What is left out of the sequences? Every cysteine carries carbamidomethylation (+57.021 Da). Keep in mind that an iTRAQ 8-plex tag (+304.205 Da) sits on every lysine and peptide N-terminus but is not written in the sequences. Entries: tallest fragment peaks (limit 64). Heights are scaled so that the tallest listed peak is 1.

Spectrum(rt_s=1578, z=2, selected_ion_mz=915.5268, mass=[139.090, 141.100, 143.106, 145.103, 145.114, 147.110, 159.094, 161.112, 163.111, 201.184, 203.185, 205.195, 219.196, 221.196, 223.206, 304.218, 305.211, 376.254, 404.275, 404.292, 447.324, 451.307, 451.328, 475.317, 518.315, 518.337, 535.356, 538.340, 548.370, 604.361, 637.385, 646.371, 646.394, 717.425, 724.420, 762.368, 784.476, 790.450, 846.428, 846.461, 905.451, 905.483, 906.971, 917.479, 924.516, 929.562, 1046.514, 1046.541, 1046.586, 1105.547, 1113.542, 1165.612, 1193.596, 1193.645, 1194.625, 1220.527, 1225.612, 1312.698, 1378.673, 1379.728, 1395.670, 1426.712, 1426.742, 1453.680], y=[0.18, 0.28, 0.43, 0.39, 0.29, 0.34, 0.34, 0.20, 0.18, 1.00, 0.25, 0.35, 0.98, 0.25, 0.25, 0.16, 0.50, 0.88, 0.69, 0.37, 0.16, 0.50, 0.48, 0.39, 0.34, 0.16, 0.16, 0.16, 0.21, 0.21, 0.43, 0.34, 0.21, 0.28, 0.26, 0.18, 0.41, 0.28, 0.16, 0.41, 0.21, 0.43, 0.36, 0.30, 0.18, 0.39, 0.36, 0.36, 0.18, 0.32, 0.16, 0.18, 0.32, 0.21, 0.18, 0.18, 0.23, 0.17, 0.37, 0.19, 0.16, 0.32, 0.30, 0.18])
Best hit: VNQAEAEFWK - 99%
PTMs: only the fixed ones
Chemical formula: C70[13C]14H128N20[15N]2O23
Calculated mass: 1828.9933 Da
Error: +25.0 ppm
Matched intensity: 22%
Cleavages seen: 7 of 9
Precursor neutral mass: 1829.039 Da
Assigned peaks: 784.476 is y3 +FWK, 1312.698 is y8, 1426.712 is y9 +N, 404.275 is b1 +V, 518.315 is b2 +N, 646.394 is b3 +Q, 717.425 is b4 +A, 846.461 is b5 +E, 1046.541 is b7 +AE, 1193.596 is b8 +F, 1165.612 is a8, 159.094 is immonium W, 305.211 is tag ion

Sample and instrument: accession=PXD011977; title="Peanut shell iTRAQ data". The specimen is from Arachis hypogaea. Experimental condition: run type: fraction series; material: shell; extract: high-pH reversed-phase peptide fraction; itraq channels: mixed treatment conditions. Digestion enzyme: trypsin. For these measurements the instrument was TripleTOF 5600.